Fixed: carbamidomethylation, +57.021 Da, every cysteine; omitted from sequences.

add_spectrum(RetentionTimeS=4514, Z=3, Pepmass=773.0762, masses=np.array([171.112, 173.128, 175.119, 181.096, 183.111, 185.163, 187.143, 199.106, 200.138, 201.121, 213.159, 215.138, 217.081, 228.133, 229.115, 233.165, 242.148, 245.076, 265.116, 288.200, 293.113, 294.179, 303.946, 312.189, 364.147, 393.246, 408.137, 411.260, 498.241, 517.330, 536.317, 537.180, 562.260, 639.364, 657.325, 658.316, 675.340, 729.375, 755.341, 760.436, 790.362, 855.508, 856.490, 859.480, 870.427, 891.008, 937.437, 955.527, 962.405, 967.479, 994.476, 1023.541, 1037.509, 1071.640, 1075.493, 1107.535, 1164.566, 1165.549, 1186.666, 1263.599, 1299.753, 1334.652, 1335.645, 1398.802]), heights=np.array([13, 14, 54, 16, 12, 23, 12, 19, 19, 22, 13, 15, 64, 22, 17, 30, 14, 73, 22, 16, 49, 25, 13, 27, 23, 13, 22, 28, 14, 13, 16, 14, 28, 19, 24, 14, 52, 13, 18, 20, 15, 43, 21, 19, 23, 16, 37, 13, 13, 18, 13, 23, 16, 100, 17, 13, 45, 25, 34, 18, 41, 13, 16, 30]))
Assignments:
ion	m/z
a2	217.08
b2	245.08
internal PTI-H2O	294.18
internal PTI	312.19
internal YEA	364.15
b3	408.14
internal PTIV	411.26
y5	517.33
y10 2+	536.32
b4	537.18
internal PTIVLD	639.36
y16 2+	855.51
y17 2+	891.01
y18 2+	955.53
y10	1071.64
y11	1186.67
y12	1299.75
y13	1398.80
Possible peptides:
  DEYEAPTIVLDPTIKDGLTVK: high, 90%
Theoretical neutral mass: 2316.2101 Da; Precursor error: -1.4 ppm; Cleavages seen: 9 of 20; Organism: Mus musculus; Neutral mass: 2316.207 Da

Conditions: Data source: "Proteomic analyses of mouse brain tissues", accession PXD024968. The material is from Mus musculus. The peptides result from digestion with trypsin. The mass spectrometer used was Q Exactive HF, with HCD as the fragmentation method.